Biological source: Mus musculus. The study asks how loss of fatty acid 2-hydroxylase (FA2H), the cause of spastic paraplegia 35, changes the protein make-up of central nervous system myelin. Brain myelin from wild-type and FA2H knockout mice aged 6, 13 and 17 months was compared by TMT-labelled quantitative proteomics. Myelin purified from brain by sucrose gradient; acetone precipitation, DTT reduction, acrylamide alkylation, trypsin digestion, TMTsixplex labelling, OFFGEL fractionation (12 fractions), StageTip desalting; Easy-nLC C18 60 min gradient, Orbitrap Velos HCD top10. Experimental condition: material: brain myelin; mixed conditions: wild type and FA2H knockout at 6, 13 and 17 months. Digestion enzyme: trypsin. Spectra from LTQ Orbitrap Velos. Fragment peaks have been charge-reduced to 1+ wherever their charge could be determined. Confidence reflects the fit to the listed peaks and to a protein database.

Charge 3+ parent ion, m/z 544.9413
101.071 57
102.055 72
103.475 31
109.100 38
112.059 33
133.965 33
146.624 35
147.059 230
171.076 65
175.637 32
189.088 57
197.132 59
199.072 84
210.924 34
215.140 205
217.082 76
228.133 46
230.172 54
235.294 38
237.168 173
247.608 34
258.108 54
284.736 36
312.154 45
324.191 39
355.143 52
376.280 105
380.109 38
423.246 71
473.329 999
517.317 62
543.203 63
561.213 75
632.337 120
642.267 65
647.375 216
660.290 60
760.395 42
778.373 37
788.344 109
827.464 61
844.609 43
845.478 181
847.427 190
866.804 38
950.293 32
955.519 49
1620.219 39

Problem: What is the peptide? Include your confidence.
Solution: ESSEQVQPTC[Propionamide]PK[TMT6plex]
Confidence in the match: 99%

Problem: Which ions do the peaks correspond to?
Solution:
  376.280 y1
  473.329 y2
  237.168 y2++
  647.375 y3
  324.191 y3++
  845.478 y5
  423.246 y5++
  217.082 b2
  561.213 b5
  660.290 b6
  788.344 b7
  827.464 y5-H2O
  955.519 y6-H2O
  199.072 b2-H2O
  543.203 b5-H2O
  642.267 b6-H2O
  102.055 a1
  189.088 a2
  228.133 int QV
  258.108 int EQ
  101.071 immonium Q
  230.172 cleaved tag

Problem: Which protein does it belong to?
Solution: Tetraspanin-2 (Tspan2, Q922J6), residues 155 to 166.

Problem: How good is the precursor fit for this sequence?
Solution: Calc. m/z 544.9415, error -0.4 ppm.